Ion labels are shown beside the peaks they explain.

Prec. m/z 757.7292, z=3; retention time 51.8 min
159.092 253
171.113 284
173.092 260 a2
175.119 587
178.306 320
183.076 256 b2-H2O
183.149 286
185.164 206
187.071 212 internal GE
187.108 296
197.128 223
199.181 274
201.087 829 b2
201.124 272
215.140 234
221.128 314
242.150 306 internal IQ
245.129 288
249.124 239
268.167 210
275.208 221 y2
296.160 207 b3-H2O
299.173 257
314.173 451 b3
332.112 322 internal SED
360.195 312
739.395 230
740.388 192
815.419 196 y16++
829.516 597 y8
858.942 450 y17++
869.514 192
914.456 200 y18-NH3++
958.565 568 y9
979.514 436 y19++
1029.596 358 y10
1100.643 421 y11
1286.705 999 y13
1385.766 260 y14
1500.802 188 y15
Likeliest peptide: EAIIQSEDVGEAAEGAEALIKK
Estimated confidence: very high
PTMs: none
Chemical formula: C97H163N25O37
Precursor mass error: +0.7 ppm
Backbone bonds with an ion: 12 of 21
Order not fixed by the main ion series: E1-A2, I4-Q5, G10-E11, G15-I20

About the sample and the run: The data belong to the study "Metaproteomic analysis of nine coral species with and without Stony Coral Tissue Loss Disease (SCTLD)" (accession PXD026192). The sample: organism: Meandrina meandrites; material: coral nubbin (tissue with skeleton). Enzyme: trypsin. Instrument | Orbitrap Fusion Lumos.